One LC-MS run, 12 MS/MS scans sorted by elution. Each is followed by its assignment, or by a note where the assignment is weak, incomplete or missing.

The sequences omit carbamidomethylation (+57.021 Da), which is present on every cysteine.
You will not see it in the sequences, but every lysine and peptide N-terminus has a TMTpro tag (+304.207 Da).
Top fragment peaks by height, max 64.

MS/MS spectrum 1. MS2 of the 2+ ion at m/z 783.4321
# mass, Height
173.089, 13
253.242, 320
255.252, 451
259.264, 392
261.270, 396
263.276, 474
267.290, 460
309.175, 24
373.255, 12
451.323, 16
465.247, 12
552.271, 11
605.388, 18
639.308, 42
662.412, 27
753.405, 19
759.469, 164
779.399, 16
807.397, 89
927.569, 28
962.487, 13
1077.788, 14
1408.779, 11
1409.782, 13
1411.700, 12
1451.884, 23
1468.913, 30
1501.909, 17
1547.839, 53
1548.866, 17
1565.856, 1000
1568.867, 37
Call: CSSPAPGPGK (prob. 90%)
Mods: only the fixed ones
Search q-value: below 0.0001
Labelled peaks:
  451.323 y1
  465.247 b1
  552.271 b2
  605.388 y3
  639.308 b3
  662.412 y4
  759.469 y5
  779.399 a5
  807.397 b5
  927.569 y7
  1565.856 precursor

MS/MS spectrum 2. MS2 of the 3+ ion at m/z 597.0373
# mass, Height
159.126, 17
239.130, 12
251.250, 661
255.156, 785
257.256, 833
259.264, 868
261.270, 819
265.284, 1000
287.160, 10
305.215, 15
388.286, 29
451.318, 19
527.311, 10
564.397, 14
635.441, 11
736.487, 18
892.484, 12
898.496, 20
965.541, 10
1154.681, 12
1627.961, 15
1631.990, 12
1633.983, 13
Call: SKNDTALK (prob. 90%)
Mods: only the fixed ones
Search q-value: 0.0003
Labelled peaks:
  305.215 whole tag
  451.318 y1
  527.311 b4^2+
  564.397 y2
  635.441 y3
  736.487 y4
  965.541 y6
  1154.681 b5

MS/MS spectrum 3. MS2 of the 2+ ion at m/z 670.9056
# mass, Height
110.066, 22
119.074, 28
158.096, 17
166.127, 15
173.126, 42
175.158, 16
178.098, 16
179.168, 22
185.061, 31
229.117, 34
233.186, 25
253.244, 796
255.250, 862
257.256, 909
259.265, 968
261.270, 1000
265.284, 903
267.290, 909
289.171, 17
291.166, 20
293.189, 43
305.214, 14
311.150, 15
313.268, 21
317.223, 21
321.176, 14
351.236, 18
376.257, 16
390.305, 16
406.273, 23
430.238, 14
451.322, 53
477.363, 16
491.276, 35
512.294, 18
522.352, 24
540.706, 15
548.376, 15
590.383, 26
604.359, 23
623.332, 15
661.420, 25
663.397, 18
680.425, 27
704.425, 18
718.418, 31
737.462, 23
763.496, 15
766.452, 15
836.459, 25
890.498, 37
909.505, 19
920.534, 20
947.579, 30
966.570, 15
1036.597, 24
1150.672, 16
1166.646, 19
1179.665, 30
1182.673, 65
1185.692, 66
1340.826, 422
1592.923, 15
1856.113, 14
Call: ADINATK (prob. 75%); else AEVASQK (prob. 15%)
Another sequence also explains some of the peaks.
Labelled peaks (first sequence):
  376.257 b1
  451.322 y1
  491.276 b2
  604.359 b3
  718.418 b4
  737.462 y4
  890.498 b6

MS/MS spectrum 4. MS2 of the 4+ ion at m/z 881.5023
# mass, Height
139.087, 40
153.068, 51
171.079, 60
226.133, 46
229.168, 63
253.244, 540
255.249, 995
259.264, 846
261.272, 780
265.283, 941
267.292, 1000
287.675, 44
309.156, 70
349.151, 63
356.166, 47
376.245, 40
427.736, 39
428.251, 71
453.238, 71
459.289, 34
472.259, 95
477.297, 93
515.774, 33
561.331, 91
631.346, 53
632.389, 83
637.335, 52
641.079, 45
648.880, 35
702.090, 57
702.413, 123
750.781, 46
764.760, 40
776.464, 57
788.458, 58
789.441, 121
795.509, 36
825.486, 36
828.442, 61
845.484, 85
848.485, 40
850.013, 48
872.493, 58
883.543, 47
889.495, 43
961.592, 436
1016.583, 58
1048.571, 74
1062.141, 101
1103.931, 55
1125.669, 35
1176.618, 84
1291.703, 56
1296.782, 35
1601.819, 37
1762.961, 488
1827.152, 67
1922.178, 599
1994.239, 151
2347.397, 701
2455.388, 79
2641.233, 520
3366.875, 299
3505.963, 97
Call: ATPGASTASQPQEAPPKPAEDKK (prob. 90%)
Mods: only the fixed ones
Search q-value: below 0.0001
Labelled peaks:
  376.245 b1
  459.289 b2-H2O
  477.297 b2
  702.413 b5
  750.781 y12^3+
  789.441 b6
  795.509 int(PPKPA)
  872.493 b7-H2O
  961.592 y9^2+
  1048.571 b9
  1125.669 y12^2+
  1176.618 b10
  1601.819 b14
  1922.178 y9
  2347.397 y13

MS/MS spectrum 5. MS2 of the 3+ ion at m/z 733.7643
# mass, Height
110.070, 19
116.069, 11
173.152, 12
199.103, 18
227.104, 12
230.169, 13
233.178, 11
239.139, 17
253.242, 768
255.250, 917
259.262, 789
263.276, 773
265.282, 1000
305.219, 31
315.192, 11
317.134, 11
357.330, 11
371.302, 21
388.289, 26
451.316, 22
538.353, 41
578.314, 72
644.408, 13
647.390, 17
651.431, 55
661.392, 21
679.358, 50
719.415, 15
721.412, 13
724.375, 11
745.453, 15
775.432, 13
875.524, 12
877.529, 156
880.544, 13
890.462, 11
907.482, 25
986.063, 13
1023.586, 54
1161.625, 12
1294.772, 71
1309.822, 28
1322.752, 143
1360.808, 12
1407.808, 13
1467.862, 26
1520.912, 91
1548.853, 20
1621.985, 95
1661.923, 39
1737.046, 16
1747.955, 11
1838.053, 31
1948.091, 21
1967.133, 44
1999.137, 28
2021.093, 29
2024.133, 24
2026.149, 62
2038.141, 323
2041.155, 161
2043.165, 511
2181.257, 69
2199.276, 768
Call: GTDTPNKPEISK (prob. 90%)
Mods: only the fixed ones
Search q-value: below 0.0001
Labelled peaks:
  451.316 y1
  538.353 y2
  578.314 b3
  651.431 y3
  679.358 b4
  877.529 y5
  890.462 b6
  1309.822 y6
  1322.752 b7
  1520.912 y8
  1548.853 b9
  1621.985 y9
  1661.923 b10
  1838.053 y11
  2199.276 precursor

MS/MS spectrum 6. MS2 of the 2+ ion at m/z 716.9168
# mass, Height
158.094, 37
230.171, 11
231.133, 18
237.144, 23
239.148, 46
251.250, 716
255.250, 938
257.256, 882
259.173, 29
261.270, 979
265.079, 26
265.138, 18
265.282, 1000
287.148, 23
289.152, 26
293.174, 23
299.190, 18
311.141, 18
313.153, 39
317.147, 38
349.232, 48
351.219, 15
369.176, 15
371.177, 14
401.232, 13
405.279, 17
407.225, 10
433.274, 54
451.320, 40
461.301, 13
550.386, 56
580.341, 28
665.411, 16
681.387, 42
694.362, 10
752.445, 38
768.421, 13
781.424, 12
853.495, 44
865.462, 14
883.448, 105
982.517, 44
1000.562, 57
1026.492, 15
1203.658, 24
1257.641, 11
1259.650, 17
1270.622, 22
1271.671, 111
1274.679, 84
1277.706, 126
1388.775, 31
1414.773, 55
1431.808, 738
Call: QFTSDVK (prob. 90%)
Mods: only the fixed ones
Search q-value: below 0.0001
Labelled peaks:
  405.279 a1
  433.274 b1
  451.320 y1
  550.386 y2
  580.341 b2
  665.411 y3
  681.387 b3
  752.445 y4
  768.421 b4
  853.495 y5
  883.448 b5
  982.517 b6
  1000.562 y6

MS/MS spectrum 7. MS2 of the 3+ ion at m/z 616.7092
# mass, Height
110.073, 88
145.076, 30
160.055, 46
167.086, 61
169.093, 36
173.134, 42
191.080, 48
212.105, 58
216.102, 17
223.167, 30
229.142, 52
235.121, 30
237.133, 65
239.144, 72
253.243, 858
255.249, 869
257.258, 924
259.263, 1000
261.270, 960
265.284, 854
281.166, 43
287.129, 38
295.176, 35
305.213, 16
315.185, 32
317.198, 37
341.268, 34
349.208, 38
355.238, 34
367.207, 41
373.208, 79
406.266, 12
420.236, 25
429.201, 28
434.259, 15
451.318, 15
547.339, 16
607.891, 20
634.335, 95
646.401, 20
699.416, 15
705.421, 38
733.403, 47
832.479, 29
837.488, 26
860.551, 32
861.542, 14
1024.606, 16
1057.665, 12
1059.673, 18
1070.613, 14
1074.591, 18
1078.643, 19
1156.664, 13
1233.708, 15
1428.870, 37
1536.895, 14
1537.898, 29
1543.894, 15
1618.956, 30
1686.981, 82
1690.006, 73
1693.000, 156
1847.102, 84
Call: DVDVVRPNVVK (prob. 90%)
Mods: only the fixed ones
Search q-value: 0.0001
Labelled peaks:
  305.213 whole tag
  420.236 b1
  451.318 y1
  607.891 y8^2+
  634.335 b3
  699.416 b10^2+
  733.403 b4
  832.479 b5
  860.551 y5
  1428.870 y10

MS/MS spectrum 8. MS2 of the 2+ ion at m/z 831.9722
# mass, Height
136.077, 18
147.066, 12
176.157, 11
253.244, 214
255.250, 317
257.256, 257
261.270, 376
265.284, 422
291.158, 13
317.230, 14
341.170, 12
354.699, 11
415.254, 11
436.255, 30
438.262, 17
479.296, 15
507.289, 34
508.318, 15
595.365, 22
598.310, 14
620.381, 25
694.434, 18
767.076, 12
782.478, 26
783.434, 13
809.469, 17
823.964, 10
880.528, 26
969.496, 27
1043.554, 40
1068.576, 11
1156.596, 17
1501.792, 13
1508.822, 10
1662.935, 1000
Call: MALYADVSGK (prob. 90%)
Mods: only the fixed ones
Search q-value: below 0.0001
Labelled peaks:
  136.077 Y immonium
  436.255 b1
  479.296 a2
  507.289 b2
  595.365 y3
  620.381 b3
  694.434 y4
  783.434 b4
  809.469 y5
  969.496 b6
  1043.554 y7
  1068.576 b7
  1662.935 precursor

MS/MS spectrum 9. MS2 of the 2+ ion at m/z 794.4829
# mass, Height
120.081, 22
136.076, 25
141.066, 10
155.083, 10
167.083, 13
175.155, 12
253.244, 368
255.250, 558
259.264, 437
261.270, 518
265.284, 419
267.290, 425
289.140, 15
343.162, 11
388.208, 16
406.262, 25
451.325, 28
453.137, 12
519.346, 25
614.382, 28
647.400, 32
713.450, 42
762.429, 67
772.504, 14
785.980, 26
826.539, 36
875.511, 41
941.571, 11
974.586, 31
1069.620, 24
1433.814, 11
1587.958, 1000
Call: TLQDIVYK (prob. 90%)
Mods: only the fixed ones
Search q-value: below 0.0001
Labelled peaks:
  136.076 Y immonium
  406.262 b1
  451.325 y1
  519.346 b2
  614.382 y2
  647.400 b3
  713.450 y3
  762.429 b4
  785.980 precursor-NH3^2+
  826.539 y4
  875.511 b5
  941.571 y5
  974.586 b6
  1069.620 y6
  1587.958 precursor

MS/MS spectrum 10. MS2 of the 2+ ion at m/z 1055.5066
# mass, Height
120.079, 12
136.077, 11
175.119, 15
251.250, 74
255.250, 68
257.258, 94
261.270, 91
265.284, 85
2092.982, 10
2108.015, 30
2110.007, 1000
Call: CGPEYFTECLNFIR (prob. 60%)
Labelled peaks:
  120.079 F immonium
  136.077 Y immonium
  175.119 y1
  2110.007 precursor

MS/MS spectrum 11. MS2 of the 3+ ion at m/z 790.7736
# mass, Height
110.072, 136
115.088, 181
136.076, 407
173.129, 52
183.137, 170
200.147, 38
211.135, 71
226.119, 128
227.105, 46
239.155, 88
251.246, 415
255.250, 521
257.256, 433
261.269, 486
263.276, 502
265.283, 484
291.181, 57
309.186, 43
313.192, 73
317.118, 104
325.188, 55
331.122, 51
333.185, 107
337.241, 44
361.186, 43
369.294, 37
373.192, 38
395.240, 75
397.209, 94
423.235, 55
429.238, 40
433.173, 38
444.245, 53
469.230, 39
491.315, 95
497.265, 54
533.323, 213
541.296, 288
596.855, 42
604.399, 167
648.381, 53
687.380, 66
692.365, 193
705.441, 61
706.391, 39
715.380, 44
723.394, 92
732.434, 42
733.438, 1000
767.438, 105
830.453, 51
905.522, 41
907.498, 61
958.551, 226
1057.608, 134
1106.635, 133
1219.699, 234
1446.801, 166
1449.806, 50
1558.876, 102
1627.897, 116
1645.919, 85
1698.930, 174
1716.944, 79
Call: LDPHPELLPELSALPPINT (prob. 99%)
Mods: only the fixed ones
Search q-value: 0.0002
Labelled peaks:
  110.072 H immonium
  444.245 y4
  497.265 b6^2+
  533.323 b2
  541.296 y5
  723.394 b10^2+
  767.438 b4
  1219.699 b8
  1558.876 b11
  1627.897 b12-H2O
  1645.919 b12
  1698.930 b13-H2O
  1716.944 b13

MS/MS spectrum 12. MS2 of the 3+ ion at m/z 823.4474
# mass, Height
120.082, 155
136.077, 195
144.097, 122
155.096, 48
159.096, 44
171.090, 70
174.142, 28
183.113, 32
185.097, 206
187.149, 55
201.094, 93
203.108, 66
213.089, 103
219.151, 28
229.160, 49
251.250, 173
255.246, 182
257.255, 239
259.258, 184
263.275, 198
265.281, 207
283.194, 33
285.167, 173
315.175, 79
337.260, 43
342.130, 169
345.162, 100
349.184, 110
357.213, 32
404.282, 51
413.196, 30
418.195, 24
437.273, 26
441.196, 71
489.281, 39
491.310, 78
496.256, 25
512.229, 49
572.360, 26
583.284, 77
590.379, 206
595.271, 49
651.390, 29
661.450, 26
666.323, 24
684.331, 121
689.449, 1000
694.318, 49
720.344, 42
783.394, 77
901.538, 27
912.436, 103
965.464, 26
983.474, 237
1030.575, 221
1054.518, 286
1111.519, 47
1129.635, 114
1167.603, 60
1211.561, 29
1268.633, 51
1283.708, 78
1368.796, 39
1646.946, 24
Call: VSVVPDEVATIAAEVTSFSSR (prob. 99%)
Mods: only the fixed ones
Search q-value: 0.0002
Labelled peaks:
  120.082 F immonium
  342.130 int(PDE)
  349.184 y3
  357.213 int(ATIA)
  404.282 b1
  441.196 int(VPDE)
  491.310 b2
  496.256 y4
  583.284 y5
  590.379 b3
  666.323 y6-H2O
  684.331 y6
  689.449 b4
  783.394 y7
  901.538 b6
  912.436 y8
  965.464 y9-H2O
  983.474 y9
  1030.575 b7
  1054.518 y10
  1129.635 b8
  1167.603 y11
  1268.633 y12
  1283.708 b10-H2O

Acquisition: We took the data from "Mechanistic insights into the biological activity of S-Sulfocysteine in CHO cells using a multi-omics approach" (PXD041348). The sample originates from Cricetulus griseus. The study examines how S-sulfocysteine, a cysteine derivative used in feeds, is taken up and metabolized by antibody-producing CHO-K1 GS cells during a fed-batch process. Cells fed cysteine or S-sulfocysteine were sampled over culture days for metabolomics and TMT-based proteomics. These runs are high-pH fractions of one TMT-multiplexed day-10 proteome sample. Digestion enzyme: trypsin. Instrument: timsTOF Pro.